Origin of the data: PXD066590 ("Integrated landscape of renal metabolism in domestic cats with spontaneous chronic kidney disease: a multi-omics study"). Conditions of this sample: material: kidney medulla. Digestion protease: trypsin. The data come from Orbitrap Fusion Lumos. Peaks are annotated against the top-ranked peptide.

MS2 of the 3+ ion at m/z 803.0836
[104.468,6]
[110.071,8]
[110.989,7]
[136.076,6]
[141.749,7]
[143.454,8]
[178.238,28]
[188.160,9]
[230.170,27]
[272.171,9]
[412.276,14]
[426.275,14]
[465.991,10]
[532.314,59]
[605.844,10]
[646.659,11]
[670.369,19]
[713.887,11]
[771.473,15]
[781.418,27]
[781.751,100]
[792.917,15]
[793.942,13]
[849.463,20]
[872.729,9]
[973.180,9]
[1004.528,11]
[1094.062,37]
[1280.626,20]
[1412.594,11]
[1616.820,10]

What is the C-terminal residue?
R, arginine.

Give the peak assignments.
136.08 (imm. Y), 230.17 (whole tag), 272.17 (y2), 426.28 (b3++), 532.31 (b5++), 605.84 (b6++), 670.37 (b7++), 713.89 (b8++), 781.75 (precursor-CH4SO+++), 792.92 (b10++), 849.46 (b11++), 1280.63 (y12-CH4SO)

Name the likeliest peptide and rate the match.
[+229.1629]-YK[+229.1629]TPDFESTGLYGAM[+15.9949]PR [confident]

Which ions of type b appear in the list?
b3, b5, b6, b7, b8, b10 and b11.